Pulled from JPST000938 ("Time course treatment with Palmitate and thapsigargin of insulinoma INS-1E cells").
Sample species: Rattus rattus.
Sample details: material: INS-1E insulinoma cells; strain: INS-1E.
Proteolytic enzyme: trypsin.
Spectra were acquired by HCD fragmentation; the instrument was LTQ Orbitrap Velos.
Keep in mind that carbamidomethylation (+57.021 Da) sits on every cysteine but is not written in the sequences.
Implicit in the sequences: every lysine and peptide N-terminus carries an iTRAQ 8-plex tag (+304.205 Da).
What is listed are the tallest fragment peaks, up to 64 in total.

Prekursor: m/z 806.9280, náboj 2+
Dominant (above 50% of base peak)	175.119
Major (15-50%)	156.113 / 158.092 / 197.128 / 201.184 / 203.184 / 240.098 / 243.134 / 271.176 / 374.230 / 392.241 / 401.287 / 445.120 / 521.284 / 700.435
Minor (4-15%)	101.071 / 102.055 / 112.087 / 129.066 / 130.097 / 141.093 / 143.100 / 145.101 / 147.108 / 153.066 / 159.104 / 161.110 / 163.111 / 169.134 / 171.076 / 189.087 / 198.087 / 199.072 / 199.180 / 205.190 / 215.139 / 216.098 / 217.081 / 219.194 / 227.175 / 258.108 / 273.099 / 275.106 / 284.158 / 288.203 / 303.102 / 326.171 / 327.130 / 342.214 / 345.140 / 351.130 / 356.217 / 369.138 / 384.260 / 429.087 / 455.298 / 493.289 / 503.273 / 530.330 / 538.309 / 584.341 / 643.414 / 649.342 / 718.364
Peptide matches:
1. SEQSSM(+15.99)LELLR: 99%
Mods: oxidation on M6
Molecular formula: C60[13C]7H117N18[15N]O24S
Calculated mass: 1611.8445 Da
Mass error: -1.9 ppm
Intensity explained: 40%
Bonds covered: 8 of 10
Observed mass: 1611.841 Da
Residues whose order the peaks leave open: S4-M6
Fragment assignments: 101.071 is Imm-Q; 102.055 is Imm-E; 112.087 is Imm-R-NH3; 158.092 is y1-NH3; 175.119 is y1; 271.176 is y2-NH3; 288.203 is y2; 327.130 is EQS-H2O internal; 345.140 is EQS internal; 356.217 is LEL internal; 384.260 is y3-NH3; 392.241 is b1; 401.287 is y3; 493.289 is a2; 503.273 is b2-H2O; 521.284 is b2; 530.330 is y4; 643.414 is y5; 649.342 is b3; 718.364 is b4-H2O